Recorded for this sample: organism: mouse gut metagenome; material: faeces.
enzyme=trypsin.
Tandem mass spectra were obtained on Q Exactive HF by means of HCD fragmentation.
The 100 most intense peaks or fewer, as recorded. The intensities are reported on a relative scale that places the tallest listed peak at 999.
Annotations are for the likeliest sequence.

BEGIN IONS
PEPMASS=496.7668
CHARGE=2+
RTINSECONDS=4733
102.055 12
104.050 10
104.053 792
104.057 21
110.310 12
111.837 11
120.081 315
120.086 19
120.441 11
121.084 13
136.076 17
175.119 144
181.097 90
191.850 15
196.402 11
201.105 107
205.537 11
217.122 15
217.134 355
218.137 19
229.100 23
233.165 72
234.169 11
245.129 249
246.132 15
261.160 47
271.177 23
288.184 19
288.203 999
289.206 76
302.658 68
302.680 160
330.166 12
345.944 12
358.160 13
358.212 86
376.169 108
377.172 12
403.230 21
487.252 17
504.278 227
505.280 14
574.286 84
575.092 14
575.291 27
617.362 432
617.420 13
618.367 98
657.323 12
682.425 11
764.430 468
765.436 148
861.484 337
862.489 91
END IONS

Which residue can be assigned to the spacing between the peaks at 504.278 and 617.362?
The gap comes to 113.084. The residue that fits is leucine or isoleucine (L/I), residue mass 113.084.

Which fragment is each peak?
y1 +R: 175.119
y2 +L: 288.203
y3 +D: 403.230
y4 +T: 504.278
y5 +L: 617.362
y6 +F: 764.430
y7 +P: 861.484
b2 +MP: 229.100
b3 +F: 376.169
y2-NH3: 271.177
y4-NH3: 487.252
b3-H2O: 358.160
a2: 201.105
int PF-CO: 217.134
int FL-CO: 233.165
int PF: 245.129
int FL: 261.160
int LTD: 330.166
int PFL: 358.212
int PFLTD: 574.286
immonium M: 104.053
immonium F: 120.081
immonium F iso1: 121.084
int PF-CO iso1: 218.137
int FL-CO iso1: 234.169
int PF iso1: 246.132
y2 iso1: 289.206
b3 iso1: 377.172
y4 iso1: 505.280
int PFLTD iso1: 575.291
y5 iso1: 618.367
y6 iso1: 765.436
y7 iso1: 862.489

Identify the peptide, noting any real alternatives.
MPFLTDLR
Estimated confidence: 0.99

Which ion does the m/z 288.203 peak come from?
m/z 288.203 is labelled y2, which refers to the last 2 residues (LR), charge 1+.

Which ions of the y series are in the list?
y1, y2, y3, y4, y5, y6 and y7.

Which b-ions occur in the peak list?
b2 and b3.